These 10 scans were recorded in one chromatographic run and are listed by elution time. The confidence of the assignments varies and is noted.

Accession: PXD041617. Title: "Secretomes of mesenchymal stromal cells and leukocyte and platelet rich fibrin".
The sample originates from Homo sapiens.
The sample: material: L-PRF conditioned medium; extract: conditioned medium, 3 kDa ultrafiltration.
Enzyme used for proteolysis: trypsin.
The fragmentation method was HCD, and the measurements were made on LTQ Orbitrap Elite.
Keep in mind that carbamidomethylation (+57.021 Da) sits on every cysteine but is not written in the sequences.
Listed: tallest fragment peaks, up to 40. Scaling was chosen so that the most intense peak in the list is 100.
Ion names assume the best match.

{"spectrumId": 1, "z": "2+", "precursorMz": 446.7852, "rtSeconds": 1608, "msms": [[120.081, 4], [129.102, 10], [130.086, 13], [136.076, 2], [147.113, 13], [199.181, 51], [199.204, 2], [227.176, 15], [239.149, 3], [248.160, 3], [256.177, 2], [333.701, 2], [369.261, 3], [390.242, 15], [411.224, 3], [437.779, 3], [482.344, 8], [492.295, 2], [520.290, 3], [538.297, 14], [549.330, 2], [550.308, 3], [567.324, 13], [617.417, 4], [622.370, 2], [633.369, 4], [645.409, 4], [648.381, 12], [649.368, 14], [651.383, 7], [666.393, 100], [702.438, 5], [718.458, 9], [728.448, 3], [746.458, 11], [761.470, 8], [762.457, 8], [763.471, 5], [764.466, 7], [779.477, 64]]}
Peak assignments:
147.113 y1 +K
248.160 y2 +T
411.224 y3 +Y
567.324 y4 +R
666.393 y5 +V
333.701 y5++
779.477 y6 +L
390.242 y6++
227.176 b2 +LL
482.344 b4 +VR
645.409 b5 +Y
746.458 b6 +T
129.102 y1-H2O
130.086 y1-NH3
648.381 y5-H2O
649.368 y5-NH3
761.470 y6-H2O
762.457 y6-NH3
728.448 b6-H2O
199.181 a2
617.417 a5
718.458 a6
437.779 precursor-H2O++
256.177 internal VR
369.261 internal LVR
520.290 internal VRYT
136.076 immonium Y
Top hit: LLVRYTK
Posterior probability: 99%
Alternatives: none found
Species: Homo sapiens

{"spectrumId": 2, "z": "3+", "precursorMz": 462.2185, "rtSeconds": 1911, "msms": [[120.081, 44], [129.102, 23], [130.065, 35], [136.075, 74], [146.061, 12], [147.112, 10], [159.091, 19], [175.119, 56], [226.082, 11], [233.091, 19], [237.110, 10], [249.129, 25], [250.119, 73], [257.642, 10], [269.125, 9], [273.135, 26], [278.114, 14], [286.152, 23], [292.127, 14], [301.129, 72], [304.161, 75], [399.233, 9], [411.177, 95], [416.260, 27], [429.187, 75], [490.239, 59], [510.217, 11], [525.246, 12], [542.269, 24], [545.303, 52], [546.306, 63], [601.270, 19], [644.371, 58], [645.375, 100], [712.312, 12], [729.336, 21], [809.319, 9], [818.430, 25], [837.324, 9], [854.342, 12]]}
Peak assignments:
175.119 y1 +R
304.161 y2 +E
490.239 y3 +W
601.270 y4 +Q[-17.0265]
729.336 y5 +Q
301.129 b2 +HY
429.187 b3 +Q
542.269 b4 +I
286.152 y2-H2O
237.110 y3-NH3++
411.177 b3-H2O
525.246 b4-NH3
273.135 a2
292.127 internal YQ
136.075 immonium Y
159.091 immonium W
Top hit: HYQINQQ[-17.0265]WER
Posterior probability: 50%
Alternatives: HYQINQ[-17.0265]QWER (20%); anything else (30%)
The doubt is over which residue is modified.

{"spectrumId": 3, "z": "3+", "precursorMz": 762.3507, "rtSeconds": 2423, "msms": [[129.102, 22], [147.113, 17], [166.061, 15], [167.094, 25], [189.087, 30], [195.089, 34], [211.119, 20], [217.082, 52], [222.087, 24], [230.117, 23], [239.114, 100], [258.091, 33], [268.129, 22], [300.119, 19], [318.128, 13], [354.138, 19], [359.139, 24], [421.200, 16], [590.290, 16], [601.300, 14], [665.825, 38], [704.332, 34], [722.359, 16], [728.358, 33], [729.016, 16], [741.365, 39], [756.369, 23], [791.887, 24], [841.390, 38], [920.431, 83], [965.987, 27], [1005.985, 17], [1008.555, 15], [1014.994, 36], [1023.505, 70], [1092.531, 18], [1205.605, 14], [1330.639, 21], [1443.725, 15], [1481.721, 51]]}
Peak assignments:
147.113 y1 +K
1008.555 y8
1481.721 y13
741.365 y13++
791.887 y14++ +T
920.431 y16++ +PC
217.082 b2 +SE
318.128 b3 +T
129.102 y1-H2O
300.119 b3-H2O
189.087 a2
359.139 internal PCT
Top hit: SETQPCTPSSSDYSDLQRVK
Posterior probability: 90%
Alternatives: none found
Species: Homo sapiens

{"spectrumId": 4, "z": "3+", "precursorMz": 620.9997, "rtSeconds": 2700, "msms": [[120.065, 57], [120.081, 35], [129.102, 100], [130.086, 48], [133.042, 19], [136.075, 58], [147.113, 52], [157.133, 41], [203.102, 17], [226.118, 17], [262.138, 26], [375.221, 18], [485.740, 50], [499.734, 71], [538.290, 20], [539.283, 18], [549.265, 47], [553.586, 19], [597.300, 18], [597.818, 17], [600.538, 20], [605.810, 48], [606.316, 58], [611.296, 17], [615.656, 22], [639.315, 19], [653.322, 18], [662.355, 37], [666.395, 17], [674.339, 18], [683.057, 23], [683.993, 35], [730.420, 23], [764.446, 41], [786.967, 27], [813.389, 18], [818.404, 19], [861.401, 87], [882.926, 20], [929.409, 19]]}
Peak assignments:
147.113 y1 +K
262.138 y2 +D
375.221 y3 +L
538.290 y4 +Y
764.446 y6 +LI
861.401 b8
499.734 b9++ +H
549.265 b10++ +V
605.810 b11++ +L
662.355 b12++ +I
129.102 y1-H2O
130.086 y1-NH3
597.300 b11-NH3++
136.075 immonium Y
606.316 b11++ 13C
Top hit: SRTEVSSNHVLIYLDK
Posterior probability: 99%
Alternatives: none found
Species: Homo sapiens

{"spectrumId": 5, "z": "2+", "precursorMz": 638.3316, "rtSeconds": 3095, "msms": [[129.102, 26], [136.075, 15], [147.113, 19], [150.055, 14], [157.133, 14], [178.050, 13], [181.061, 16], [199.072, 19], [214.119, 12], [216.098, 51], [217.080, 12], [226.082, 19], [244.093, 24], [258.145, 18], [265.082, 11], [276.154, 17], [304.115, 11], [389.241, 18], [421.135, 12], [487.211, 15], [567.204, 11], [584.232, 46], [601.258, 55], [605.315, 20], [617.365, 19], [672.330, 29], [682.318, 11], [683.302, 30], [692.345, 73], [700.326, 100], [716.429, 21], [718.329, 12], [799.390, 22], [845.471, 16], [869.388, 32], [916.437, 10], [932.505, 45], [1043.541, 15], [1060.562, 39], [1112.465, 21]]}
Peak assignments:
617.365 y5
716.429 y6 +V
845.471 y7 +E
932.505 y8 +S
1060.562 y9 +Q
216.098 b2 +SQ
1043.541 y9-NH3
199.072 b2-NH3
Top hit: SQQSEVTRILD
Posterior probability: 99%
Alternatives: none found
Species: Homo sapiens

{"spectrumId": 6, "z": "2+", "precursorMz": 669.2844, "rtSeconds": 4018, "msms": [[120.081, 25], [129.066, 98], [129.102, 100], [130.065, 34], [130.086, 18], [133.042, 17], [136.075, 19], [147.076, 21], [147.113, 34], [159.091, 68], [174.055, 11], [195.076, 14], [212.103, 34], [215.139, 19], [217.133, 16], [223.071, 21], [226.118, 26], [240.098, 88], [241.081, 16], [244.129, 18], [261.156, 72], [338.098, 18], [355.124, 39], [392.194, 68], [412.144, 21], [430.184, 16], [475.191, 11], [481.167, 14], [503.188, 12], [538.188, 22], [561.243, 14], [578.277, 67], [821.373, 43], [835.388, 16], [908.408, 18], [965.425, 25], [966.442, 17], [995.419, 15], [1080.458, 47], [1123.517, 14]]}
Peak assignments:
147.113 y1 +K
261.156 y2 +N
392.194 y3 +M
578.277 y4 +W
821.373 y6 +GW
908.408 y7 +S
965.425 y8 +G
1080.458 y9 +D
129.102 y1-H2O
130.086 y1-NH3
244.129 y2-NH3
561.243 y4-NH3
240.098 b2-H2O
241.081 b2-NH3
355.124 b3-H2O
412.144 b4-H2O
430.184 internal GWW
159.091 immonium W
Top hit: EQDGSGWWMNK
Posterior probability: 99%
Alternatives: none found
Species: Homo sapiens

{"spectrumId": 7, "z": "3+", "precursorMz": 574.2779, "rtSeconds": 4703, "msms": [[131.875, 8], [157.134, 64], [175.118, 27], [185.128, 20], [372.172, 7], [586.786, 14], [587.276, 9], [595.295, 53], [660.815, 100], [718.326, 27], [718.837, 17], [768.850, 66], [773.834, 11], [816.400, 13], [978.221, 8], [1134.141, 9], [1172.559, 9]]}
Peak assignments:
175.118 y1 +R
595.295 y9++
660.815 y10++ +M
718.326 y11++ +D
768.850 y12++ +T
185.128 b2 +AL
816.400 y6-NH3
1172.559 y9-NH3
586.786 y9-NH3++
157.134 a2
Top hit: ALTDMPQMRMELER
Posterior probability: 90%
Alternatives: none found
Species: Homo sapiens

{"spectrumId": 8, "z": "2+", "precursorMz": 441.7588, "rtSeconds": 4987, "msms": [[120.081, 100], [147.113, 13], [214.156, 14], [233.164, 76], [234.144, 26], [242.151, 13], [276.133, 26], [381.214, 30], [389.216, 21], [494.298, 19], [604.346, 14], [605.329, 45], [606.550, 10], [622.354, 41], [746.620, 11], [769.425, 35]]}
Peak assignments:
147.113 y1 +K
234.144 y2 +S
381.214 y3 +F
494.298 y4 +I
622.354 y5 +Q
769.425 y6 +F
389.216 b3 +LFQ
604.346 y5-H2O
605.329 y5-NH3
233.164 a2
214.156 internal QI-CO
242.151 internal QI
276.133 internal FQ
120.081 immonium F
Top hit: LFQIFSK
Posterior probability: 99%
Alternatives: none found
Species: Homo sapiens

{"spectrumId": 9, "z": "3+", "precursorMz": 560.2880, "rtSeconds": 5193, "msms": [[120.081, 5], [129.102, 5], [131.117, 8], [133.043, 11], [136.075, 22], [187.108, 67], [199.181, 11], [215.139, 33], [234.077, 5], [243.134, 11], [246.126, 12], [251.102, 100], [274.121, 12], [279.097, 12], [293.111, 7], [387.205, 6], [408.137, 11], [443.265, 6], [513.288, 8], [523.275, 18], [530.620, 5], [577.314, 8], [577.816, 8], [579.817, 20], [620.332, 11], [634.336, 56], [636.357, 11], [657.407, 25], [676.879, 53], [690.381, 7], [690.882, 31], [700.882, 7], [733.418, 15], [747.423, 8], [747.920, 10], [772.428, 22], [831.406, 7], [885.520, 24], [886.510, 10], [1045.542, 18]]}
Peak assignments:
215.139 y2 +PV
657.407 y6
772.428 y7 +D
885.520 y8 +L
443.265 y8++
1045.542 y9 +C
523.275 y9++
579.817 y10++ +L
636.357 y11++ +L
700.882 y12++ +E
279.097 b2 +DY
408.137 b3 +E
251.102 a2
243.134 internal EL
246.126 internal LC-CO
274.121 internal LC
293.111 internal YE
387.205 internal LLC
133.043 immonium C(cam)
136.075 immonium Y
Top hit: DYELLCLDGTRKPV
Posterior probability: 99%
Alternatives: none found
Species: Homo sapiens

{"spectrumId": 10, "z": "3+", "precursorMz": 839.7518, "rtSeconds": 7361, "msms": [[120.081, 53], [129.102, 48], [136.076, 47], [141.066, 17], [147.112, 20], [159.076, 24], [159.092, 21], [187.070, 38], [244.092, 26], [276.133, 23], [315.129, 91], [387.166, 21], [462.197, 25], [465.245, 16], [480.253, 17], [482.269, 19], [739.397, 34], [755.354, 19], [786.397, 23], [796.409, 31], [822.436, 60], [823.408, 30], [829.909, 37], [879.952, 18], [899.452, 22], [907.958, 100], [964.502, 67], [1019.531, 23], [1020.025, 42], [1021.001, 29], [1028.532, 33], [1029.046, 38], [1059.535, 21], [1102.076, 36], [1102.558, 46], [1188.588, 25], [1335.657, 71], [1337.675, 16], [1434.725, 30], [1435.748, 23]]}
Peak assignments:
147.112 y1 +K
1059.535 y8
1188.588 y9 +E
1335.657 y10 +F
1434.725 y11 +V
786.397 y12++ +H
829.909 y13++ +S
907.958 y15++ +GV
964.502 y16++ +L
1028.532 y17++ +Q
1102.076 y18++ +F
187.070 b2 +AD
315.129 b3 +Q
462.197 b4 +F
129.102 y1-H2O
899.452 y15-NH3++
1019.531 y17-H2O++
1020.025 y17-NH3++
159.076 a2
244.092 internal DQ
276.133 internal QF
120.081 immonium F
136.076 immonium Y
Top hit: ADQFQLGVSHVFEYIRSETYK
Posterior probability: 99%
Alternatives: none found
Species: Homo sapiens